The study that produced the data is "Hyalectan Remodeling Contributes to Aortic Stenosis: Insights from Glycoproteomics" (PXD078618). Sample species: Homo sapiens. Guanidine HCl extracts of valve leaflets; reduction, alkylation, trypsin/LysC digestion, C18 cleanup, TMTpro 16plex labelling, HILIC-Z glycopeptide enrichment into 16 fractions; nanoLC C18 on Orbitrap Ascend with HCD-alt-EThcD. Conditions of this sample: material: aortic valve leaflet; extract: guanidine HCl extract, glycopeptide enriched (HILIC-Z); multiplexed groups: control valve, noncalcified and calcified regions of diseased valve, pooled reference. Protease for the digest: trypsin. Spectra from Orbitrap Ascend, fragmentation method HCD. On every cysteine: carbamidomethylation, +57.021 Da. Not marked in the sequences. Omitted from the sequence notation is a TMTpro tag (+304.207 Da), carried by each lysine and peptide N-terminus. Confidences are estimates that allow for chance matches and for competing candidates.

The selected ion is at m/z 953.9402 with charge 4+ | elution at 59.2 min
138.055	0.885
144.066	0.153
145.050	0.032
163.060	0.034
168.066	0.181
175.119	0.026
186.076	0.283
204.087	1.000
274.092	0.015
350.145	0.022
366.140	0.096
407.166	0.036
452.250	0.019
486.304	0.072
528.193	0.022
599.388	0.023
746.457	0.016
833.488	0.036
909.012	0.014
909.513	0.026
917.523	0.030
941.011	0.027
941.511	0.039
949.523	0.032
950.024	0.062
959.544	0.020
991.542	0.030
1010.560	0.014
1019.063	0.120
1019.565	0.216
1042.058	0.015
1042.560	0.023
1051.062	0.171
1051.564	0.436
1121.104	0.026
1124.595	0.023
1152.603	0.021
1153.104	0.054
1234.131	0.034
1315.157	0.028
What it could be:
* M[Oxidation]IENGSLSFLPTLR carrying about 1915 Da of N-glycan of unsettled composition (90%)
Neutral mass: 3811.732 Da
Ion assignments: 138.055 (HexNAc fragment oxonium); 144.066 (HexNAc fragment oxonium); 168.066 (HexNAc-2H2O oxonium); 175.119 (y1); 186.076 (HexNAc-H2O oxonium); 204.087 (HexNAc oxonium); 366.140 (HexHexNAc oxonium); 452.250 (b1); 486.304 (y4); 528.193 (Hex2HexNAc oxonium); 599.388 (y5); 746.457 (y6); 833.488 (y7); 949.523 (Y0(2+)); 950.024 (Y0(2+)+i); 1051.062 (Y1(2+))